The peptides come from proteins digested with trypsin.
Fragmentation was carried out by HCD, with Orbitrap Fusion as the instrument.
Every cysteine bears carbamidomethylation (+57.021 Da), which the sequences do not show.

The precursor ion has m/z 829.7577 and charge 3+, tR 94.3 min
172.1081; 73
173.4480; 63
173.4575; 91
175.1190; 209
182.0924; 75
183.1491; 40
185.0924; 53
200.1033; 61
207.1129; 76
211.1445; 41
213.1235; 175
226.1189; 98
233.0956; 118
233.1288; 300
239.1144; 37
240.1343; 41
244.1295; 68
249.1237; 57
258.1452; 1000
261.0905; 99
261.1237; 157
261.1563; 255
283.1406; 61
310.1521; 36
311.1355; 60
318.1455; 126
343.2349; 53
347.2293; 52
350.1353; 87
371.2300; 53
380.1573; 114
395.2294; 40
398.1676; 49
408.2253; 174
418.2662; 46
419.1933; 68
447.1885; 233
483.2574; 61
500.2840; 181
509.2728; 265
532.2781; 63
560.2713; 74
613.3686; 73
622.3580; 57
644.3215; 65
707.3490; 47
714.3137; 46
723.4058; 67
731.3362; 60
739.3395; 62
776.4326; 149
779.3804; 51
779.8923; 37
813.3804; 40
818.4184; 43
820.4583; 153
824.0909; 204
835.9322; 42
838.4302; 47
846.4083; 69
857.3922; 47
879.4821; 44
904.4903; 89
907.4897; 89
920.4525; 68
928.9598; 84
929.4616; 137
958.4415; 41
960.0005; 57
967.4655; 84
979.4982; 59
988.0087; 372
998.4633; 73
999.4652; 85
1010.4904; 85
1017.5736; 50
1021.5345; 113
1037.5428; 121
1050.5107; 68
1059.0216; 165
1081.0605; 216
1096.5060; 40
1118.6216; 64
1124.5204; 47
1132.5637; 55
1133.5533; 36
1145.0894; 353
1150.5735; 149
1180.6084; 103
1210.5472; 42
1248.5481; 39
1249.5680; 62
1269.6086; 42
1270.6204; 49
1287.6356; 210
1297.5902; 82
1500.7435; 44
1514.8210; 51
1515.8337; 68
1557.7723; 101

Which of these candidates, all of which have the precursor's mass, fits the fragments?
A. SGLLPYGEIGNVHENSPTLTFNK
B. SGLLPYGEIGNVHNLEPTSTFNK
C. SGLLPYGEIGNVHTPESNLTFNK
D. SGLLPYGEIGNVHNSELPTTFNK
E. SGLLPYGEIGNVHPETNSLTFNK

Option A, SGLLPYGEIGNVHENSPTLTFNK.

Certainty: confident, 99%
Ion assignments: 240.13 b3-H2O, 244.13 y2-NH3, 258.15 b3, 261.16 y2, 318.15 int PYG, 343.23 a4, 350.14 int YGE, 371.23 b4, 408.23 y3, 447.19 int PYGE, 509.27 y4, 560.27 int PYGEI, 622.36 y5, 644.32 y11++, 723.41 y6, 820.46 y7, 835.93 y15++, 907.49 y8, 920.45 y17-NH3++, 928.96 y17++, 929.46 y17++ 13C, 1010.49 y18++, 1021.53 y9, 1050.51 y19-NH3++, 1059.02 y19++, 1132.56 y10-H2O, 1133.55 y10-NH3, 1150.57 y10, 1270.62 y11-NH3, 1287.64 y11, 1500.74 y13, 1557.77 y14
Another precursor seems to contribute: QAGASVGCSRPVAETLQYLPLDR, charge 3, m/z 830.09; its peaks: 175.12 y1, 200.10 b2, 500.28 y4, 613.37 y5, 776.43 y6, 904.49 y7, 1017.57 y8, 1118.62 y9, 1514.82 y13